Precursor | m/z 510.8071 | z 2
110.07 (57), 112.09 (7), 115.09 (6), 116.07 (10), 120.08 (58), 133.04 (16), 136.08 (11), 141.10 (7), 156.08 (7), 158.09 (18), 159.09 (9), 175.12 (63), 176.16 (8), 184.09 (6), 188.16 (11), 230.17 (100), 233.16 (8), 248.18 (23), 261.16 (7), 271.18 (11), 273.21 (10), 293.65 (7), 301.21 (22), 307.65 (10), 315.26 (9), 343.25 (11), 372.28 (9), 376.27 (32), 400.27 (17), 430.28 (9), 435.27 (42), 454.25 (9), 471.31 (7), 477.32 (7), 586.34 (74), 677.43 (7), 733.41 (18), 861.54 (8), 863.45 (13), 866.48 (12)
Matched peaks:
  175.12 y1
  435.27 y3
  301.21 b1
  400.27 b2
  471.31 b3
  586.34 b4
  733.41 b5
  158.09 y1-NH3
  271.18 y2-NH3
  273.21 a1
  372.28 a2
  233.16 internal-FL-CO
  261.16 internal-FL
  112.09 imm R-NH3
  120.08 imm F
  230.17 cleaved tag
First choice: [TMT6plex]-AVADFLR
ID confidence: 99%
PTMs: a TMT 6/10/11-plex tag on the N-terminus | Molecular formula: C44[13C]4H78N11[15N]O12 | Share of listed intensity explained: 61% | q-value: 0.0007 | Order not fixed by the main ion series: none

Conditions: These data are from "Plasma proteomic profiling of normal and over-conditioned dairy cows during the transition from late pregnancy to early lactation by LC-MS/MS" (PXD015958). The sample was taken from Bos taurus. Sample conditions: strain: Holstein; material: blood plasma. Enzymatic digestion was performed using trypsin. Instrument of acquisition: Q Exactive Plus.